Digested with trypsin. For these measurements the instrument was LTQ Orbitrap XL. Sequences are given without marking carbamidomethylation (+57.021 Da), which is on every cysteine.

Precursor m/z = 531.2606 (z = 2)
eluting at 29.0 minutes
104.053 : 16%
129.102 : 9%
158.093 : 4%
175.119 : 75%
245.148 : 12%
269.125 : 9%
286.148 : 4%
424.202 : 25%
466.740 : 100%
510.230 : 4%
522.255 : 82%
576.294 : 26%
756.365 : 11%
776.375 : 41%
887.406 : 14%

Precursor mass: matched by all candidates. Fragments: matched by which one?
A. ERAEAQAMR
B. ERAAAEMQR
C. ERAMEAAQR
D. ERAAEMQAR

Option: A; peptide: ERAEAQAMR. A count of matched b and y ions gives 7 for A, 5 for B, 5 for C and 5 for D.

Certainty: 99%
Assigned peaks: y_8^2+ at 466.740; precursor-18^2+ at 522.255; y_1 at 175.119; y_7 at 776.375; y_5 at 576.294; imm. M at 104.053; b_8 at 887.406; b_7 at 756.365; b_2-17 at 269.125; y_1-17 at 158.093; b_2 at 286.148